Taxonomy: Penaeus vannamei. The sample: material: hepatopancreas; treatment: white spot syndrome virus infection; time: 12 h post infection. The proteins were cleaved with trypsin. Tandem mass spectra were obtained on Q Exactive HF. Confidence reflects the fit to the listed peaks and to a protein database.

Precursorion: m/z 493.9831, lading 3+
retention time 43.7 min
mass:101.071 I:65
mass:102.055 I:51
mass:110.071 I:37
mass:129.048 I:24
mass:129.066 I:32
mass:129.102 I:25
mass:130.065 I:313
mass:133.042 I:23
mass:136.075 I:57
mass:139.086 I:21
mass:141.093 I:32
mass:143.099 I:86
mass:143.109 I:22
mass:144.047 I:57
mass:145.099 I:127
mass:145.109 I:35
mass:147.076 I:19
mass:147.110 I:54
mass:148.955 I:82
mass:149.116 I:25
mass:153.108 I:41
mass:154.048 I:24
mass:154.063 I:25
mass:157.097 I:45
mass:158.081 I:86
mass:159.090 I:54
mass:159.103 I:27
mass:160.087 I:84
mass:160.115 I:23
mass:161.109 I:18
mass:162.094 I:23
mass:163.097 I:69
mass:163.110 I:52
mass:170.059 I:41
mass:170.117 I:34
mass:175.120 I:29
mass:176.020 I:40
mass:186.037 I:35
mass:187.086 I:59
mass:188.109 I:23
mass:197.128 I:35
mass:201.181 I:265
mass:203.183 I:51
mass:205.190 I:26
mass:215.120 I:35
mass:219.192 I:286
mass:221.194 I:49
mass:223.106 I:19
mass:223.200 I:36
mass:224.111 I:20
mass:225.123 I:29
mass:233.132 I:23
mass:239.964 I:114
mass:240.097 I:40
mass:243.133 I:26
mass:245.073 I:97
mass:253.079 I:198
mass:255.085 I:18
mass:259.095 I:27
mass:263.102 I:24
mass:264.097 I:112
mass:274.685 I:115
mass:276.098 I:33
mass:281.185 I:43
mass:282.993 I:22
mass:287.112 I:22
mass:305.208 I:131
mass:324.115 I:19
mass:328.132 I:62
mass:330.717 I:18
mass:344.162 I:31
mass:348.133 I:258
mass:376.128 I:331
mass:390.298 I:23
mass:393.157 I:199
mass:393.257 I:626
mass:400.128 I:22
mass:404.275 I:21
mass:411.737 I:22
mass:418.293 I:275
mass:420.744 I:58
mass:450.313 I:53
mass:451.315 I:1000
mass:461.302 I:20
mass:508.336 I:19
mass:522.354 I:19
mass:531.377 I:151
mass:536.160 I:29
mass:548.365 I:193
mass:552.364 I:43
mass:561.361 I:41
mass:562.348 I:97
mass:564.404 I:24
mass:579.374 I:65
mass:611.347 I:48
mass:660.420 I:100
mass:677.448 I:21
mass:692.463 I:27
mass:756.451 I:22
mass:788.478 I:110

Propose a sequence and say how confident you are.
(itraq8)-LLEQLQK(itraq8)
Chance of being right: 98%

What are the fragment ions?
101.071 = imm Q, 102.055 = imm E, 305.208 = cleaved tag, 390.298 = a1, 418.293 = b1, 451.315 = y1, 531.377 = b2, 561.361 = y2-H2O, 562.348 = y2-NH3, 579.374 = y2, 660.420 = b3, 692.463 = y3, 788.478 = b4

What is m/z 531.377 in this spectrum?
m/z 531.377, ion b2, the first 2 residues (LL), charge 1+.